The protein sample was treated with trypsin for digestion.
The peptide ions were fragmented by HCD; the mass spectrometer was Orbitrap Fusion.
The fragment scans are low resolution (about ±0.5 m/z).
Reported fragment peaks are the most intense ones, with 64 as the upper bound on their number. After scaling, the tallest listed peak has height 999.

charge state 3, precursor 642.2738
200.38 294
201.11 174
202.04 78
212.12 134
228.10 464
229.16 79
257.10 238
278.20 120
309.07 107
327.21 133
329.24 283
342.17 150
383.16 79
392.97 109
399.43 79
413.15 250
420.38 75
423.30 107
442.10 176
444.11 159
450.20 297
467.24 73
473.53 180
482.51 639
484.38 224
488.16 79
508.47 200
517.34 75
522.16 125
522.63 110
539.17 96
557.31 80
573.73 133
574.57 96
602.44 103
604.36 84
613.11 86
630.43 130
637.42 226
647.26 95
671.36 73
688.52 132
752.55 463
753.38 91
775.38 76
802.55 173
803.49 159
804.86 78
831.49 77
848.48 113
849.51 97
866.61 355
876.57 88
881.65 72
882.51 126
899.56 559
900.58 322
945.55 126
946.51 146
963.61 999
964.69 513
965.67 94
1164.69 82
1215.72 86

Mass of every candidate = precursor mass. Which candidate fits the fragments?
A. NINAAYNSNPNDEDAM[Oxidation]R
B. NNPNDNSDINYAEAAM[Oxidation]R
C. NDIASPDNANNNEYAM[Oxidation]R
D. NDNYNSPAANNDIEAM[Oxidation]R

NINAAYNSNPNDEDAM[Oxidation]R, option A. The b and y ions that match come to 16 for A, 3 for B, 3 for C and 5 for D.

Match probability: 99%
Peak identities:
* 508.47 = y4
* 637.42 = y5
* 752.55 = y6
* 866.61 = y7
* 963.61 = y8
* 482.51 = y8^2
* 1164.69 = y10
* 228.10 = b2
* 342.17 = b3
* 484.38 = b5
* 647.26 = b6
* 802.55 = b15^2
* 467.24 = b5-17
* 630.43 = b6-17
* 831.49 = b8-17
* 200.38 = a2
* 848.48 = b8 or y7-18
* 753.38 = y6 isotope
* 964.69 = y8 isotope